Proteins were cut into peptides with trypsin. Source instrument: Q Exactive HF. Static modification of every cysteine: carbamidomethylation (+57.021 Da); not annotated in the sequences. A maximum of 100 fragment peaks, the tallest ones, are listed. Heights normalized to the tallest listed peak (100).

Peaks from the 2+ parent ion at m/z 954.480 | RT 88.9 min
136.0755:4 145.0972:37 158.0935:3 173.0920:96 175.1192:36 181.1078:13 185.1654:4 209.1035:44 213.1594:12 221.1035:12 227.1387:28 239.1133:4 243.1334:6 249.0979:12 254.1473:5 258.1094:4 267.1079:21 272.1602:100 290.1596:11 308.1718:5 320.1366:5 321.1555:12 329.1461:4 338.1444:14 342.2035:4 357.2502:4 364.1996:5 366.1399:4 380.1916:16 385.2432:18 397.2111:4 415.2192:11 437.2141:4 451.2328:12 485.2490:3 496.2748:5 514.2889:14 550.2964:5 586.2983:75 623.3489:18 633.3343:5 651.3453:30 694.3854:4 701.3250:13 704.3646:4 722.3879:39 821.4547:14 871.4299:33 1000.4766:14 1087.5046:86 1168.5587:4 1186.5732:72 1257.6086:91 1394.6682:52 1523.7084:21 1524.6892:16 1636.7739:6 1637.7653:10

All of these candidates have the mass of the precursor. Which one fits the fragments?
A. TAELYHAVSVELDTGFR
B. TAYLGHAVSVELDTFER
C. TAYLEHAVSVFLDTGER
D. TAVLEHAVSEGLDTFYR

D
b and y ions matched to peaks: 3 for A, 4 for B, 2 for C and 18 for D.

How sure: 99%
Peak annotations: b3 at 272.1602, b2 at 173.0920, y11 at 1257.6086, y9 at 1087.5046, y4 at 586.2983, y10 at 1186.5732, y12 at 1394.6682, HA internal at 209.1035, b7 at 722.3879, a2 at 145.0972, y1 at 175.1192, y7 at 871.4299, b6 at 651.3453, y13 at 1523.7084, EH internal at 267.1079, a6 at 623.3489, b4 at 385.2432, LEH internal at 380.1916, EHA internal at 338.1444, y8 at 1000.4766, b8 at 821.4547, b5 at 514.2889, HA-CO internal at 181.1078, y5 at 701.3250, y2-NH3 at 321.1555, LEHA internal at 451.2328, VL internal at 213.1594, EH-H2O internal at 249.0979, LE internal at 243.1334, b6-H2O at 633.3343, b5-H2O at 496.2748, EHA-H2O internal at 320.1366, b3-H2O at 254.1473, HAV internal at 308.1718, a4 at 357.2502, VLE internal at 342.2035, VL-CO internal at 185.1654, a7 at 694.3854, EH-CO internal at 239.1133, EHAV internal at 437.2141, y10-H2O at 1168.5587, Imm-Y at 136.0755, y1-NH3 at 158.0935, y3 at 485.2490